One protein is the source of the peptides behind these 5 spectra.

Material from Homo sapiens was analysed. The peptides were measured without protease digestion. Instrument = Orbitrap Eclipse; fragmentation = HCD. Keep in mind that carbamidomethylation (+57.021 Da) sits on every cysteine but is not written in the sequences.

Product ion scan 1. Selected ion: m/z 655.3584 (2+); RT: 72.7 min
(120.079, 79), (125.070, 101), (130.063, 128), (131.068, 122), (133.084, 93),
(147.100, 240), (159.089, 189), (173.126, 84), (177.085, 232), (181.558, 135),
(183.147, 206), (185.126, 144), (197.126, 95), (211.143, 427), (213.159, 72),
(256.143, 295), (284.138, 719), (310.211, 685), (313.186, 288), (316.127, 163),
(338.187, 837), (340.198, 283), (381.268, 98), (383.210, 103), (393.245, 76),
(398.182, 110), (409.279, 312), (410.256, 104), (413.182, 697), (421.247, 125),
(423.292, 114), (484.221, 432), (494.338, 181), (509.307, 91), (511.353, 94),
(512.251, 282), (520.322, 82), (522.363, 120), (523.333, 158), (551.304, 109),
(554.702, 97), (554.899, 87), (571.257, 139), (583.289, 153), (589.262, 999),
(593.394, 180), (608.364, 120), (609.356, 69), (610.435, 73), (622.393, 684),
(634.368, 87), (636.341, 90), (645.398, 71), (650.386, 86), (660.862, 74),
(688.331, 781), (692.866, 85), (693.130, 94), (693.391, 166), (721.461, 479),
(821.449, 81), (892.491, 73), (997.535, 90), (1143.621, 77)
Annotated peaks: 177.085 = y2 +AS | 589.262 = y5 +PWE | 688.331 = y6 +V | 997.535 = y9 +PLV | 185.126 = b2 +LA | 313.186 = b3 +Q | 622.393 = b6 +PLV | 721.461 = b7 +V | 571.257 = y5-H2O | 310.211 = int(PLV) | 383.210 = int(VPW) | 409.279 = int(PLVV) | 413.182 = int(PWE) | 484.221 = int(PWEA) | 512.251 = int(VPWE) | 159.089 = Imm-W
Interpretation: LAQPLVVPWEAS
Probability: 99%

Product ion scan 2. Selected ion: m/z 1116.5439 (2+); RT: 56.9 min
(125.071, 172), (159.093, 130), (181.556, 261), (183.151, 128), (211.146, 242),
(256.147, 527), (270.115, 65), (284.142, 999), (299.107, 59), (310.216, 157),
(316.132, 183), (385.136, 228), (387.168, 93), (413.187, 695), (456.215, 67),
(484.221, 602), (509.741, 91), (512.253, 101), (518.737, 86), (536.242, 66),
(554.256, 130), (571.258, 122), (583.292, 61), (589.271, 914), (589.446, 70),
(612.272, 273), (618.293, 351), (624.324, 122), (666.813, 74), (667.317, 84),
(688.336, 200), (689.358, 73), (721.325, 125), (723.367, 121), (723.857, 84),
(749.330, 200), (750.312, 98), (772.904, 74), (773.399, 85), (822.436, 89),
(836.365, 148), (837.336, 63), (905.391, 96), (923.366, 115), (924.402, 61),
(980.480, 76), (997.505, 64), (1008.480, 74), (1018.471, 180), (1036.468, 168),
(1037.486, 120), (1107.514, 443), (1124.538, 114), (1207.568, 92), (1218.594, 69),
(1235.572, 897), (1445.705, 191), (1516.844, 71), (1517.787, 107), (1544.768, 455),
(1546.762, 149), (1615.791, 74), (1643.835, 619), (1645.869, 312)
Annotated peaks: 589.271 = y5 | 688.336 = y6 +V | 385.136 = b3 +SCH | 612.272 = b5 +VQ | 749.330 = b6 +H | 836.365 = b7 +S | 923.366 = b8 +S | 1036.468 = b9 +L | 1107.514 = b10 +A | 554.256 = b10 2+ | 1235.572 = b11 +Q | 618.293 = b11 2+ | 666.813 = b12 2+ +P | 1445.705 = b13 +L | 723.367 = b13 2+ | 1544.768 = b14 +V | 772.904 = b14 2+ | 1643.835 = b15 +V | 822.436 = b15 2+ | 571.258 = y5-H2O | 905.391 = b8-H2O | 1018.471 = b9-H2O | 721.325 = a6 | 1008.480 = a9 | 1207.568 = a11 | 183.151 = int(PL-CO) | 211.146 = int(PL) | 256.147 = int(PW-CO) | 284.142 = int(PW) | 310.216 = int(PLV) | 316.132 = int(WE) | 387.168 = int(WEA) | 413.187 = int(PWE) | 484.221 = int(PWEA) | 512.253 = int(VPWE) | 159.093 = Imm-W | 667.317 = b12 2+ isotope | 773.399 = b14 2+ isotope
Interpretation: SCHVQHSSLAQPLVVPWEAS
Probability: 99%

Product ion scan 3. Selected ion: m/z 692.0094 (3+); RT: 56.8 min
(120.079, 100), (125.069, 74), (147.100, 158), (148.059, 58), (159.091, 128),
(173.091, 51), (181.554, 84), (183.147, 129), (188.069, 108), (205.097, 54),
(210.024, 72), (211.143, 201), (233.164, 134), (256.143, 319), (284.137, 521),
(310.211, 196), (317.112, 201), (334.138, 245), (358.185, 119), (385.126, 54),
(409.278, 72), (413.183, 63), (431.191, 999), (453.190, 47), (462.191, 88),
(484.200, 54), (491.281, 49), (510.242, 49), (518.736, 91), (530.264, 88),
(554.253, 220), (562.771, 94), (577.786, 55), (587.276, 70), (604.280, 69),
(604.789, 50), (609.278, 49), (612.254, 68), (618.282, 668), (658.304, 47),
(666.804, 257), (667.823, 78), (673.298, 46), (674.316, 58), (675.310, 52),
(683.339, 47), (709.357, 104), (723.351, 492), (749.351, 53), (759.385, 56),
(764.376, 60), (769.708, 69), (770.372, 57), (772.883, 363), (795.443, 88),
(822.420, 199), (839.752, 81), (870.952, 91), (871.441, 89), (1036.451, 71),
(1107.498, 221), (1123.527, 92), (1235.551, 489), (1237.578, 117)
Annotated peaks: 148.059 = y1 +E | 334.138 = y2 +W | 431.191 = y3 +P | 530.264 = y4 +V | 385.126 = b3 +SCH | 484.200 = b4 +V | 612.254 = b5 +Q | 462.191 = b8 2+ +HSS | 1036.451 = b9 +L | 518.736 = b9 2+ | 1107.498 = b10 +A | 554.253 = b10 2+ | 1235.551 = b11 +Q | 618.282 = b11 2+ | 666.804 = b12 2+ +P | 723.351 = b13 2+ +L | 772.883 = b14 2+ +V | 822.420 = b15 2+ +V | 870.952 = b16 2+ +P | 413.183 = y3-H2O | 453.190 = b8-H2O 2+ | 609.278 = b11-H2O 2+ | 658.304 = b12-NH3 2+ | 764.376 = b14-NH3 2+ | 183.147 = int(PL-CO) | 211.143 = int(PL) | 256.143 = int(PW-CO) | 284.137 = int(PW) | 310.211 = int(PLV) | 409.278 = int(PLVV) | 159.091 = Imm-W
Interpretation: SCHVQHSSLAQPLVVPWE
Probability: 99%

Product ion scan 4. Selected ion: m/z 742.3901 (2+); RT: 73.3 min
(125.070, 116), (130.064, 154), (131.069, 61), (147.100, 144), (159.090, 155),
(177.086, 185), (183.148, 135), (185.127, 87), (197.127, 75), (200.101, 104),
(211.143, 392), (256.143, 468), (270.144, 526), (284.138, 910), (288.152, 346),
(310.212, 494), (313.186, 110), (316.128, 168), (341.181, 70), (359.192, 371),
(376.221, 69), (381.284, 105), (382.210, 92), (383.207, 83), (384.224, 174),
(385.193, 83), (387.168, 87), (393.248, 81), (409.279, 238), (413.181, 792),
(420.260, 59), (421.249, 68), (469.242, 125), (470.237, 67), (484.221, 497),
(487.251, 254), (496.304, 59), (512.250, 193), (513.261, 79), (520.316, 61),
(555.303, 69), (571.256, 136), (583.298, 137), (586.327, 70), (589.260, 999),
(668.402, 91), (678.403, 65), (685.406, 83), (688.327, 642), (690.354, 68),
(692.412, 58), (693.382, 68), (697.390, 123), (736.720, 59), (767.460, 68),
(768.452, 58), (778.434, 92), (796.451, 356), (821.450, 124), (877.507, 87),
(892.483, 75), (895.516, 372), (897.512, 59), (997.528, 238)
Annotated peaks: 177.086 = y2 +AS | 589.260 = y5 +PWE | 688.327 = y6 +V | 997.528 = y9 +PLV | 288.152 = b3 +SSL | 359.192 = b4 +A | 487.251 = b5 +Q | 697.390 = b7 +PL | 796.451 = b8 +V | 895.516 = b9 +V | 571.256 = y5-H2O | 270.144 = b3-H2O | 341.181 = b4-H2O | 469.242 = b5-H2O | 778.434 = b8-H2O | 877.507 = b9-H2O | 768.452 = a8 | 183.148 = int(PL-CO) | 185.127 = int(LA) | 197.127 = int(VP) | 200.101 = int(AQ) | 211.143 = int(PL) | 256.143 = int(PW-CO) | 284.138 = int(PW) | 310.212 = int(PLV) | 313.186 = int(LAQ) | 316.128 = int(WE) | 383.207 = int(VPW) | 409.279 = int(PLVV) | 413.181 = int(PWE) | 512.250 = int(VPWE) | 692.412 = int(PLVVPW) | 159.090 = Imm-W
Interpretation: SSLAQPLVVPWEAS
Probability: 99%

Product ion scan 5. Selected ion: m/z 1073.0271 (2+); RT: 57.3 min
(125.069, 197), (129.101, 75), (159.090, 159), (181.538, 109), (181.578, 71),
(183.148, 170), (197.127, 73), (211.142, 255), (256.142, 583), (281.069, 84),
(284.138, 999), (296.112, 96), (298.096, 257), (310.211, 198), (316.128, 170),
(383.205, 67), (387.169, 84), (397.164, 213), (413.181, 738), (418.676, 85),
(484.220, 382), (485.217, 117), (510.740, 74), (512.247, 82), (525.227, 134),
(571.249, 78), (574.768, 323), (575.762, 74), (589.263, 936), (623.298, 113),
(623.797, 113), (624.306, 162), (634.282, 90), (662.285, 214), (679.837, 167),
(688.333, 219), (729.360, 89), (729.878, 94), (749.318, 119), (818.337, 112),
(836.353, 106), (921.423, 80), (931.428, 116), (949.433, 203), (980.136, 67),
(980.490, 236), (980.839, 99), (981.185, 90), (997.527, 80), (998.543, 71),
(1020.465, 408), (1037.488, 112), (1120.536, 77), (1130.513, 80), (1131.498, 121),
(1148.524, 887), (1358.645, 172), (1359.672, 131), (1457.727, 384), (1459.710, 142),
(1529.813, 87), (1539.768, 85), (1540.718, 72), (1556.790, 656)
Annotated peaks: 589.263 = y5 | 688.333 = y6 +V | 997.527 = y9 +PLV | 298.096 = b2 +CH | 397.164 = b3 +V | 525.227 = b4 +Q | 662.285 = b5 +H | 749.318 = b6 +S | 836.353 = b7 +S | 949.433 = b8 +L | 1020.465 = b9 +A | 510.740 = b9 2+ | 1148.524 = b10 +Q | 574.768 = b10 2+ | 623.298 = b11 2+ +P | 1358.645 = b12 +L | 679.837 = b12 2+ | 1457.727 = b13 +V | 729.360 = b13 2+ | 1556.790 = b14 +V | 571.249 = y5-H2O | 818.337 = b7-H2O | 931.428 = b8-H2O | 1130.513 = b10-H2O | 1131.498 = b10-NH3 | 1539.768 = b14-NH3 | 1120.536 = a10 | 183.148 = int(PL-CO) | 197.127 = int(VP) | 211.142 = int(PL) | 284.138 = int(PW) | 310.211 = int(PLV) | 316.128 = int(WE) | 383.205 = int(VPW) | 387.169 = int(WEA) | 413.181 = int(PWE) | 484.220 = int(PWEA) | 512.247 = int(VPWE) | 159.090 = Imm-W | 623.797 = b11 2+ isotope
Interpretation: CHVQHSSLAQPLVVPWEAS
Probability: 99%

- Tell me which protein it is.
  Zinc-alpha-2-glycoprotein (AZGP1, P25311).

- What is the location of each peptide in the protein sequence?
  SCHVQHSSLAQPLVVPWE (279-296), SCHVQHSSLAQPLVVPWEAS (279-298), CHVQHSSLAQPLVVPWEAS (280-298), SSLAQPLVVPWEAS (285-298), LAQPLVVPWEAS (287-298).

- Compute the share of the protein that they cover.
  20 of its 298 residues (7%).